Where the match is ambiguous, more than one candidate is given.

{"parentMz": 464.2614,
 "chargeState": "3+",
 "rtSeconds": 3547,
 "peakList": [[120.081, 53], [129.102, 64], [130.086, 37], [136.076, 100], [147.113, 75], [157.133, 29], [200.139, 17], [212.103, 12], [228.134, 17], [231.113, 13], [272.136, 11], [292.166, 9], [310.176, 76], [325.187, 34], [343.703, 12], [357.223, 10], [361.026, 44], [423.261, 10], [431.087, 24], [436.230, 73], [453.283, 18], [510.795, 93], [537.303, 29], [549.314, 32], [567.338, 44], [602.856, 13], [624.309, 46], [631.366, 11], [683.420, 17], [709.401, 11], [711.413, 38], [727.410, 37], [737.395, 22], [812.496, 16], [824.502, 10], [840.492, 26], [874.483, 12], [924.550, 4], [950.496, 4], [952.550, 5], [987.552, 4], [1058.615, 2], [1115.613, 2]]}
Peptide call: EGAIDRLVNIYK
Match confidence: secure
PTMs: none
Calculated mass: 1389.7616 Da
Precursor mass error: +0.5 ppm
Intensity explained: 57%
Bond coverage: 9 of 11
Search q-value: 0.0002
From protein: 5'-3' exoribonuclease 2 (Xrn2, Q9DBR1)
Residues: 357-368
Neutral mass: 1389.762 Da
Interpreted peaks:
147.113	y1
310.176	y2
423.261	y3
537.303	y4
453.283	y7^2
510.795	y8^2
567.338	y9^2
602.856	y10^2
631.366	y11^2
129.102	y1-H2O
130.086	y1-NH3
292.166	y2-H2O
624.309	b6-H2O
737.395	b7-H2O
200.139	internal-NI-CO
228.134	internal-NI
272.136	internal-DR
136.076	Imm-Y
Probably co-isolated: IRGETLGLIGFGR/3 at m/z 463.61, with y4 436.230, y5 549.314, b7 727.410, b8 840.492

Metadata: The analysed material came from Mus musculus. Enzyme: trypsin. Note that the data were acquired on Q Exactive HF-X with HCD fragmentation.